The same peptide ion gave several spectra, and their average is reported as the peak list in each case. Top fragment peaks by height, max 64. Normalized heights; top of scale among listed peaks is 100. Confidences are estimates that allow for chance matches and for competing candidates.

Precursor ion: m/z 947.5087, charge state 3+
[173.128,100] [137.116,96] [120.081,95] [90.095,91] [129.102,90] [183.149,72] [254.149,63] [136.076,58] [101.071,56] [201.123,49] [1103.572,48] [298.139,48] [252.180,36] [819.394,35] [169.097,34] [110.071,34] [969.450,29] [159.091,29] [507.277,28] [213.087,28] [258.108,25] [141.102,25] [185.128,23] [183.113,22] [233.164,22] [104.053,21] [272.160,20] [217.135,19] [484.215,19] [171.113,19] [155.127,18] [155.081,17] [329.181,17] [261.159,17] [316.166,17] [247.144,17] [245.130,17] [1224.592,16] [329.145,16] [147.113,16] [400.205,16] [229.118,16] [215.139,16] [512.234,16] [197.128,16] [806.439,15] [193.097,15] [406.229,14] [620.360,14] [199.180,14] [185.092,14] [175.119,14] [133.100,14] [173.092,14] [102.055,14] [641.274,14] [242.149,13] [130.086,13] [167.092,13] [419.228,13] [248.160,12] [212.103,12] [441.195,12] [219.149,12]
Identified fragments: {"immonium Q": 101.071, "immonium E": 102.055, "immonium M": 104.053, "y(1)-H2O": 129.102, "y(1)-NH3": 130.086, "y(1)": 147.113, "immonium W": 159.091, "a(2)": 173.128, "b(2)-H2O": 183.113, "b(2)": 201.123, "y(2)": 248.160, "int PAE": 298.139, "int QEA": 329.145, "b(3)": 329.181, "y(4)": 406.229, "b(4)-NH3": 441.195, "int PAEW": 484.215, "y(5)": 507.277, "b(5)-NH3": 512.234, "y(6)": 620.360, "y(7)": 806.439, "y(10)": 1103.572}
Putative IDs:
- SLQEAVM[Carbamyl]EEIIKPILPAEWLTSATK | good
Formula: C128H210N30O40S | Theoretical neutral mass: 2839.5041 Da | Matched intensity: 36% | Source protein: S-adenosylmethionine synthase (metK, P0A817) | Position in protein: 198-222 | Taxon: Escherichia coli | Order not shown by the fragments: S1-L2, E4-L15, P16-E18, S22-A23

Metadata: Species of origin: Escherichia coli. Fragmentation technique: HCD.